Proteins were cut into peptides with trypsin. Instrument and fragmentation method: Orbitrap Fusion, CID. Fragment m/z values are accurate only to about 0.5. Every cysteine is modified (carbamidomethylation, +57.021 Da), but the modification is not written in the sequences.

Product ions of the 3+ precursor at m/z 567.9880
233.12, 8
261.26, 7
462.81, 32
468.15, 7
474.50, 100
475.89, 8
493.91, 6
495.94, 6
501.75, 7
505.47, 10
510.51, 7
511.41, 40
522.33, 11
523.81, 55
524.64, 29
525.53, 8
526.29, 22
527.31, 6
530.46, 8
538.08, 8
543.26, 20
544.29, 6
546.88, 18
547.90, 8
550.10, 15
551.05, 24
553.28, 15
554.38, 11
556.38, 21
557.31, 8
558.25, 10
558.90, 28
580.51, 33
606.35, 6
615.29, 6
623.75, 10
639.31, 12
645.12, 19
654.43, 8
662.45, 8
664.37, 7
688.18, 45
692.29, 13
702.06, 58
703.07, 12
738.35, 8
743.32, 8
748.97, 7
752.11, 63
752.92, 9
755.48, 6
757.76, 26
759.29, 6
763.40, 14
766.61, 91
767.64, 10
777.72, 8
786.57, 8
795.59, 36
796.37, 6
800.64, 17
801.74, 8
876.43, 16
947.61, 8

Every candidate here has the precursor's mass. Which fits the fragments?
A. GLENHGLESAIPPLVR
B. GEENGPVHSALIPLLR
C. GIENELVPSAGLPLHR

Option C, GIENELVPSAGLPLHR.

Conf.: confident, 99%
Fragment annotation:
y9++ 474.50
y14++ 766.61
y13++ 702.06
y10++ 523.81
y14+++ 511.41
y11++ 580.51
b5 543.26
y12++ 645.12
y7 763.40
y6 692.29
b13++ or b6-NH3 639.31
y4 522.33
b7-NH3 738.35
y9 947.61
b5 isotope 544.29